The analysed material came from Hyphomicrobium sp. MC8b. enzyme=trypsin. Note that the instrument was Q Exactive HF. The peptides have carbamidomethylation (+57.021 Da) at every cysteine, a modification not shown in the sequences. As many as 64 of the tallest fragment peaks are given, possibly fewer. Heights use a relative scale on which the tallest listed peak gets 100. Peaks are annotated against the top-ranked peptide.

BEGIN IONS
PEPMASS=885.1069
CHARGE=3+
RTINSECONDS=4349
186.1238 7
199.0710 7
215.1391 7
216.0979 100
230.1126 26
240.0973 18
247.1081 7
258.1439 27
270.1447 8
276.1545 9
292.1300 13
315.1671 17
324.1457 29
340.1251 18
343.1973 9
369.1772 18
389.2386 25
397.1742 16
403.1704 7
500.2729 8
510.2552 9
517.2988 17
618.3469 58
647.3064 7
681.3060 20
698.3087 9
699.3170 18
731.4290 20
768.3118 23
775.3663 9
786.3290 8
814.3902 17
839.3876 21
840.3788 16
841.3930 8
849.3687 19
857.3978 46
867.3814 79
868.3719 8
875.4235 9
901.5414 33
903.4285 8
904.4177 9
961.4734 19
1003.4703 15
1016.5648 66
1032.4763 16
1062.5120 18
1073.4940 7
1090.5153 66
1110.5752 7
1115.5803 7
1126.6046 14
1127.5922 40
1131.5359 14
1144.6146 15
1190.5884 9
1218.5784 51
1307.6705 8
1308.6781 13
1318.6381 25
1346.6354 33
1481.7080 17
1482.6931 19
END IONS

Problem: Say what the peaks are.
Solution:
y2	276.1545
y3	389.2386
y4	517.2988
y5	618.3469
y6	731.4290
y8	901.5414
y9	1016.5648
y10	1144.6146
y11	1307.6705
b2	216.0979
b3	315.1671
b8	961.4734
b9	1090.5153
b10	1218.5784
b11	1346.6354
y2-H2O	258.1439
y4-NH3	500.2729
y10-H2O	1126.6046
y10-NH3	1127.5922
b2-NH3	199.0710
b9-NH3	1073.4940
b14-NH3++	868.3719
a11	1318.6381
IT internal	215.1391
TQ internal	230.1126
QY internal	292.1300
ITQ internal	343.1973

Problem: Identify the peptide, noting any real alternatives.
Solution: TNVEVRDFEQQYQDGLITQLEK
Certainty: 0.99

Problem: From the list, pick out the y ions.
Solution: y2, y3, y4, y5, y6, y8, y9, y10 and y11.